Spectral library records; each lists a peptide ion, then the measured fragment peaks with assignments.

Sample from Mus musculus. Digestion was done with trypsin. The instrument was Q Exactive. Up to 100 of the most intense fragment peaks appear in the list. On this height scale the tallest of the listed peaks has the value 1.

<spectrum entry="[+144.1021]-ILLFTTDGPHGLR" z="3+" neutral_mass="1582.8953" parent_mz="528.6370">
<productMz>102.055 104.053 110.071 120.081 127.087 130.065 136.076 143.118 145.108 158.092 159.092 163.118 166.061 167.082 175.119 180.063 185.092 199.181 201.123 212.103 213.087 217.082 227.175 228.182 230.198 232.141 233.165 235.119 241.645 243.095 246.637 249.159 258.193 259.153 274.132 279.097 284.124 288.203 290.172 291.215 292.140 292.178 301.164 301.199 314.131 318.682 344.212 345.224 364.179 366.728 371.277 376.196 378.246 392.172 399.255 404.299 414.247 414.283 415.244 417.716 456.366 465.258 472.276 475.336 477.263 482.283 484.362 505.256 508.253 514.820 572.354 579.336 590.363 603.435 619.331 631.430 636.358 640.324 663.341 666.307 668.318 673.295 687.416 694.354 714.467 722.381 732.450 751.384 764.385 780.386 782.346 783.347 819.435 852.432 896.431 911.453 943.546 953.480 1082.538 1100.547</productMz>
<rel_int>0.03 0.03 0.21 0.43 0.05 0.04 0.33 0.03 0.30 0.04 0.07 0.04 0.03 0.05 0.27 0.04 0.12 0.12 0.04 0.03 0.22 0.04 0.11 0.05 0.07 0.05 0.04 0.07 0.20 0.08 0.04 0.04 0.15 0.04 0.04 0.05 0.13 0.07 0.08 0.60 0.03 0.03 0.08 0.05 0.05 0.21 0.18 0.26 0.03 0.09 0.27 0.04 0.03 0.20 0.03 0.27 0.07 0.03 0.08 0.03 0.10 0.03 0.22 0.49 0.11 0.26 0.47 0.34 0.04 0.08 0.03 0.15 0.36 0.06 0.05 0.14 0.51 0.05 0.03 0.03 0.12 0.06 0.36 0.04 0.07 0.03 0.05 0.18 0.09 0.04 0.04 1.00 0.03 0.15 0.05 0.18 0.03 0.13 0.04 0.07</rel_int>
<ion>"" "" "imm. H" "imm. F" "" "" "" "" "cleaved tag" "y1-NH3" "" "" "" "" "y1" "" "" "" "" "" "" "" "" "" "a1" "" "" "" "y4++" "" "" "" "b1" "" "" "" "" "y2" "y5++" "" "GPH internal" "" "" "" "" "y6++" "" "y3" "" "" "b2" "y7++" "" "" "" "" "" "" "" "y8-H2O++" "a3" "y4-NH3" "" "" "" "y4" "b3" "" "" "" "" "y5" "" "a4" "y6-NH3" "b4" "y6" "" "" "" "" "" "" "" "b5-H2O" "" "" "y7" "" "" "" "" "" "y8" "" "" "" "y9" "y10-H2O" "y10"</ion>
</spectrum>
Reliability: 99%

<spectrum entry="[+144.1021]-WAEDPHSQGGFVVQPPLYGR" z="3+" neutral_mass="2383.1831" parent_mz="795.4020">
<productMz>101.071 110.071 120.081 126.055 136.076 138.055 145.108 145.114 158.092 159.076 159.092 163.119 166.061 169.134 175.119 183.149 197.128 198.087 199.108 207.124 211.144 212.103 225.098 228.182 232.141 233.128 235.119 244.177 277.155 278.113 285.120 291.215 307.163 308.196 313.114 318.145 331.189 335.147 341.136 372.236 374.156 384.237 389.251 402.246 404.299 405.258 409.221 428.274 432.197 438.282 440.706 465.235 471.262 484.224 487.338 497.285 502.274 508.287 515.331 519.302 531.268 534.274 538.803 605.278 605.341 616.306 628.286 630.361 632.382 642.362 643.351 644.299 646.295 683.327 684.383 685.368 702.393 711.324 743.346 777.428 778.420 813.428 823.414 830.453 880.409 892.449 909.466 922.389 929.525 1028.591 1094.610 1151.509 1175.666 1232.675 1289.694 1400.729 1417.761 1444.680 1504.797 1505.796</productMz>
<rel_int>0.07 0.51 0.15 0.06 0.26 0.10 0.48 0.05 0.08 0.06 0.10 0.07 0.13 0.09 0.43 0.08 0.06 0.05 0.05 0.14 0.08 0.09 0.08 0.09 0.12 0.05 0.45 0.08 0.06 0.08 0.07 0.63 0.10 0.07 0.05 0.06 0.40 0.05 0.09 0.05 0.06 0.07 0.14 0.48 0.06 0.15 0.07 0.08 0.05 0.36 0.05 0.10 0.05 0.05 0.08 0.09 0.07 0.05 0.15 0.21 0.19 0.08 0.15 0.08 0.12 0.08 0.06 0.24 0.09 0.13 0.08 0.11 1.00 0.10 0.06 0.26 0.54 0.09 0.11 0.06 0.23 0.12 0.05 0.15 0.08 0.16 0.05 0.07 0.22 0.07 0.05 0.05 0.05 0.06 0.19 0.07 0.06 0.14 0.09 0.10</rel_int>
<ion>"imm. Q" "imm. H" "imm. F" "" "imm. Y" "" "cleaved tag" "" "y1-NH3" "" "imm. W" "" "" "" "y1" "PL-CO internal" "" "" "" "PH-CO internal" "PL internal" "" "HS internal" "" "y2" "" "PH internal" "" "LY internal" "" "" "" "" "PPL internal" "" "" "b1" "" "" "" "" "" "" "" "" "" "" "" "" "" "b6++" "" "PPLY internal" "b7++" "" "" "" "y4" "" "" "b3" "" "" "b10++" "y5" "" "b4-H2O" "" "" "" "" "" "b4" "" "" "y6-NH3" "y6" "" "b5" "" "" "y7-NH3" "" "y7" "b6" "" "" "" "y8" "y9" "" "" "y10" "y11" "y12" "y13-NH3" "y13" "" "y14" "y14 13C"</ion>
</spectrum>
Reliability: 99%

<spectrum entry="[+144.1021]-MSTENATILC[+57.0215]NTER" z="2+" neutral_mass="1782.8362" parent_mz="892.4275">
<productMz>112.087 133.043 145.108 158.093 175.119 187.144 202.082 215.139 216.098 216.182 230.113 231.098 244.177 248.154 268.165 269.124 274.121 275.081 276.150 287.135 291.215 304.161 327.131 327.214 335.186 345.140 345.225 358.117 362.251 363.182 376.128 382.209 398.166 401.264 405.209 413.179 420.203 428.208 429.257 431.188 436.234 445.289 446.219 451.245 455.274 458.248 464.230 473.284 485.201 502.226 503.214 519.252 529.321 532.323 542.306 549.248 557.318 560.317 565.277 569.222 575.263 578.257 586.246 593.272 628.356 629.339 639.324 645.233 646.365 656.349 657.339 662.251 674.359 679.281 679.339 707.316 775.340 775.423 776.408 777.432 778.352 792.367 793.435 803.418 804.405 821.428 835.368 844.370 861.390 879.399 905.452 1006.499 1077.535 1174.553 1191.577 1320.623 1421.667 1422.673 1508.698 1639.748</productMz>
<rel_int>0.03 0.05 0.71 0.08 0.43 0.04 0.03 0.05 0.06 0.16 0.09 0.04 0.31 0.19 0.04 0.12 0.08 0.08 0.25 0.08 0.07 0.07 0.04 0.06 0.04 0.04 0.20 0.05 0.12 0.12 0.05 0.05 0.05 0.05 0.08 0.04 0.04 0.06 0.12 0.06 0.05 0.15 0.15 0.12 0.12 0.09 0.10 0.43 0.03 0.10 0.03 0.09 0.04 0.08 0.22 0.04 0.05 0.26 0.06 0.04 0.06 0.05 0.03 0.18 0.04 0.06 0.04 0.04 0.16 0.37 0.14 0.06 1.00 0.11 0.32 0.23 0.04 0.04 0.10 0.04 0.15 0.16 0.27 0.06 0.05 0.40 0.05 0.03 0.18 0.08 0.12 0.14 0.14 0.05 0.17 0.09 0.04 0.04 0.11 0.11</rel_int>
<ion>"imm. R-NH3" "imm. C(cam)" "cleaved tag" "y1-NH3" "y1" "" "" "" "" "" "" "" "" "a1" "" "" "" "" "b1" "y2-NH3" "" "y2" "TEN-H2O internal" "" "a2" "TEN internal" "" "C[+57.0215]NT-H2O internal" "" "b2" "C[+57.0215]NT internal" "" "" "" "y3" "" "" "" "" "" "a3" "" "b3-H2O" "" "" "" "b3" "" "" "y4-NH3" "" "y4" "" "" "" "" "" "" "a4" "" "b4-H2O" "" "" "b4" "" "" "" "" "" "" "" "y5-NH3" "" "y5" "" "b5" "y6-NH3" "" "" "" "b6" "y6" "" "" "" "" "" "" "b7-H2O" "b7" "y7" "y8" "y9" "y10-NH3" "y10" "y11" "y12" "y12 13C" "y13" ""</ion>
</spectrum>
Reliability: 99%